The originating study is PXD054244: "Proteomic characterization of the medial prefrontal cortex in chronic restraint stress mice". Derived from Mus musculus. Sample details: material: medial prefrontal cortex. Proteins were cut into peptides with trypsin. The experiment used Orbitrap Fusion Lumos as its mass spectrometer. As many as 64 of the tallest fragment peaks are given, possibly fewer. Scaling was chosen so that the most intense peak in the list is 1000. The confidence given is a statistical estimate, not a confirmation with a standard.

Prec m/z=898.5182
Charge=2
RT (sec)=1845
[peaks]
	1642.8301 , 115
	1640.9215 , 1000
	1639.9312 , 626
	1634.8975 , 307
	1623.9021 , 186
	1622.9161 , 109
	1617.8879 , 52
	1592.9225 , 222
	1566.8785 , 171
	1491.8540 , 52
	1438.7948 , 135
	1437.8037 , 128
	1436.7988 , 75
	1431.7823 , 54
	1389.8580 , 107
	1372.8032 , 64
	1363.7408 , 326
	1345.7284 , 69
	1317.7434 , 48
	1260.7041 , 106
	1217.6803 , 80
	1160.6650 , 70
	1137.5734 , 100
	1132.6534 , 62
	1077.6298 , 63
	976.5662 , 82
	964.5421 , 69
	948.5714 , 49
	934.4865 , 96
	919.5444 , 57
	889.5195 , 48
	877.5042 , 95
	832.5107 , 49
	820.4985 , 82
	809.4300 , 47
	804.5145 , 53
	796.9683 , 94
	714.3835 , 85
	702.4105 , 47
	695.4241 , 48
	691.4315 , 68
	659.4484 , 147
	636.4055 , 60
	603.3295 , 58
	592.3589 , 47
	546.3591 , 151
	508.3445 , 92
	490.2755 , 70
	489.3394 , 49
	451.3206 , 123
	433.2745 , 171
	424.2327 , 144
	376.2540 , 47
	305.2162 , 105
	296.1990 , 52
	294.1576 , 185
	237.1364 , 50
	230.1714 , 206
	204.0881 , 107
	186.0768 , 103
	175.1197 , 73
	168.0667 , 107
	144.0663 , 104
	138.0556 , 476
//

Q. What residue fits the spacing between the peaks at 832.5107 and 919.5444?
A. Measured gap 87.0337 versus residue mass 87.0320: a match to serine (S).

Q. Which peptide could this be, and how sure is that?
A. (ac)-AGPRPVVLSGPSGAGK(tmtpro) - 90%

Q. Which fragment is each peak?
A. 305.2162 = whole tag, 424.2327 = b(4), 451.3206 = y(1), 508.3445 = y(2), 603.3295 = b(6)-NH3, 636.4055 = y(4), 804.5145 = a(8), 820.4985 = y(6), 832.5107 = b(8), 877.5042 = y(7), 889.5195 = precursor-H2O++, 919.5444 = b(9), 948.5714 = a(10), 964.5421 = y(8), 976.5662 = b(10), 1077.6298 = y(9), 1132.6534 = a(12), 1160.6650 = b(12), 1217.6803 = b(13), 1317.7434 = a(15), 1345.7284 = b(15), 1372.8032 = y(12)